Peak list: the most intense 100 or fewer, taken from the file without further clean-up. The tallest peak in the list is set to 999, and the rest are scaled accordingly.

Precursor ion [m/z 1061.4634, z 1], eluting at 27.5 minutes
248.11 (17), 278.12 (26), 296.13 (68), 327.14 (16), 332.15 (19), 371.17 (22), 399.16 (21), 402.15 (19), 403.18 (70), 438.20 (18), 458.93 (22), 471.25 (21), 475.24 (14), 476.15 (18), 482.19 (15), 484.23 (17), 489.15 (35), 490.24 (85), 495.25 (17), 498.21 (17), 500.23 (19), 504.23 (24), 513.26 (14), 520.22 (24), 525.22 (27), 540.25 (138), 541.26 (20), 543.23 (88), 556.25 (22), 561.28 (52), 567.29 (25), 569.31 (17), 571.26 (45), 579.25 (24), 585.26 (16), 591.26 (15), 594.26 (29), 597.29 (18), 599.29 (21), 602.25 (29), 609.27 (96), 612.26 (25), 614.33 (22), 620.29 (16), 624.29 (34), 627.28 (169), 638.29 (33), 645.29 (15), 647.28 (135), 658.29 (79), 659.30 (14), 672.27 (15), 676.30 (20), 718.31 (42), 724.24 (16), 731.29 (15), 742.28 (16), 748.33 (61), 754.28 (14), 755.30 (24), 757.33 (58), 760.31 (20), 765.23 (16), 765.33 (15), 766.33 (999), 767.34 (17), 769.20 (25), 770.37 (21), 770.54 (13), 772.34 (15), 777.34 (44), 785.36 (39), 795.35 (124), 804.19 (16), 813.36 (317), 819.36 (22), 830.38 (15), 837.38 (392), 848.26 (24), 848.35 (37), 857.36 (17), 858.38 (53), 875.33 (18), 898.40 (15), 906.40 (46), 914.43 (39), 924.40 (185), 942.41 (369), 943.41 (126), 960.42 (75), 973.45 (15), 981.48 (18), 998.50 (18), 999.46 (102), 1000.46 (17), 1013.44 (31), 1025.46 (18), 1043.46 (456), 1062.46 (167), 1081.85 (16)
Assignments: 766.33 is y6, 837.38 is y7, 924.40 is y8, 296.13 is b3, 540.25 is b5, 627.28 is b6, 813.36 is b7, 942.41 is b8, 748.33 is y6-H2O, 819.36 is y7-H2O, 906.40 is y8-H2O, 609.27 is b6-H2O, 795.35 is b7-H2O, 599.29 is a6, 785.36 is a7, 1043.46 is parent-H2O, 647.28 is internal PFSWE, 541.26 is b5 13C, 767.34 is y6 13C, 943.41 is b8 13C
Ranked matches:
#1 HSAPFSWET | 99%
Mods: none
Elemental formula: C49H64N12O15
Theoretical neutral mass: 1060.4614 Da
Matched intensity: 62%
Backbone bonds with an ion: 7 of 8
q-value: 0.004
Protein: Uncharacterized protein C1orf198 (C1orf198, Q9H425)
Residues: 119-127
Organism: Homo sapiens
Precursor neutral mass: 1060.456 Da
Stretches of unproven order: P4-F5

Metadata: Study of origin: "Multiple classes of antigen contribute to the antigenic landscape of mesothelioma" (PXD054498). Sample source (organism): Homo sapiens. The sample: material: pleural effusion cells; clinical group: epithelioid malignant pleural mesothelioma; extract: HLA class I peptides (W6/32 immunoprecipitation). Undigested sample; no protease applied. The experiment used Bruker Daltonics timsTOF series as its mass spectrometer.